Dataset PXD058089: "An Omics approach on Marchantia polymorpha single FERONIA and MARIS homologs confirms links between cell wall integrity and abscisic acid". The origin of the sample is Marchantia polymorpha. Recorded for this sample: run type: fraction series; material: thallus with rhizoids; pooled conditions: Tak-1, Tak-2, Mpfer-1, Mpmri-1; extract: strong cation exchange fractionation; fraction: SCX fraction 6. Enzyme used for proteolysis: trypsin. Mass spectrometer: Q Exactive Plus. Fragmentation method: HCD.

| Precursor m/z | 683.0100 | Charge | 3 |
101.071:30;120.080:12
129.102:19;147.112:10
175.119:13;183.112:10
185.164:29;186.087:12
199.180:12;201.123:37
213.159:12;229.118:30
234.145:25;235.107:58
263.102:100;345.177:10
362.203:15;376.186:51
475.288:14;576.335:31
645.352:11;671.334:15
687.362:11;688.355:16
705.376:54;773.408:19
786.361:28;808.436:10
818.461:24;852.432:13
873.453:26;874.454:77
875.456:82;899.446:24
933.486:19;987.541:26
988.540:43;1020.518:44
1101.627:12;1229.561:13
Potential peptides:
1) LDQDKADLQSDIETLQSK (99%)
Modifications: none
Elemental formula: C85H143N23O35
Explained intensity: 43%
Bond coverage: 13 of 17
Species: Marchantia polymorpha
Neutral mass: 2046.008 Da
Annotation: y1 147.112, y2 234.145, y3 362.203, y4 475.288, y5 576.335, y6 705.376, y7 818.461, y8 933.486, y9 1020.518, b2 229.118, b6 671.334, b7 786.361, b8 899.446, b11 1229.561, y1-H2O 129.102, y3-NH3 345.177, y6-H2O 687.362, y6-NH3 688.355, a2 201.123, Imm-Q 101.071